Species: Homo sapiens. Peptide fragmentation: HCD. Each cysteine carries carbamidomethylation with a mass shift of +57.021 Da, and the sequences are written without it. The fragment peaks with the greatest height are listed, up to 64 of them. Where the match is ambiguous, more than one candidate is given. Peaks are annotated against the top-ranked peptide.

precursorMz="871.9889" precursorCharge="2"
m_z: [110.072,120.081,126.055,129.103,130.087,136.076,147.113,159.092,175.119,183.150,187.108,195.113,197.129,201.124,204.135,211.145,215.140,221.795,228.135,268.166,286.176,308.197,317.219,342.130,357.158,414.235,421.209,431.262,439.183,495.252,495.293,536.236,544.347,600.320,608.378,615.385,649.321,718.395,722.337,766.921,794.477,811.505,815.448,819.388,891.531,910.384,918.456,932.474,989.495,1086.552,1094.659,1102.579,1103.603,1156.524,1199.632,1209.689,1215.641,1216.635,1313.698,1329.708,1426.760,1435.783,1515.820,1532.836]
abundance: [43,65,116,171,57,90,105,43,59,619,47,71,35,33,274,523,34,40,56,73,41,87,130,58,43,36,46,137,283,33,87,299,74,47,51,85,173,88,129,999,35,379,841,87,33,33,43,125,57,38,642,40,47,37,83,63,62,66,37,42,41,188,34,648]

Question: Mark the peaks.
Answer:
- y1 +K, 147.113
- y2 +G, 204.135
- y3 +I, 317.219
- y4 +N, 431.262
- y5 +L, 544.347
- y6 +A, 615.385
- y8 +PV, 811.505
- y11 +PSV, 1094.659
- y12 +D, 1209.689
- y14 +PE, 1435.783
- y14++, 718.395
- y15 +P, 1532.836
- y15++, 766.921
- y16++ +P, 815.448
- b2 +LP, 211.145
- b3 +P, 308.197
- b6 +PED, 649.321
- b9 +PSV, 932.474
- b12 +PVA, 1199.632
- b14 +LN, 1426.760
- y1-H2O, 129.103
- y1-NH3, 130.087
- y2-NH3, 187.108
- y4-NH3, 414.235
- y8-NH3, 794.477
- y15-NH3, 1515.820
- a2, 183.150
- PP internal, 195.113
- VP internal, 197.129
- LN internal, 228.135
- PVA internal, 268.166
- PED internal, 342.130
- PPPE internal, 421.209
- PPED internal, 439.183
- PVALN internal, 495.293
- PPPED internal, 536.236
- PVALNI internal, 608.378

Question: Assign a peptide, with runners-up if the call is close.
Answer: LPPPEDPSVPVALNIGK (secure)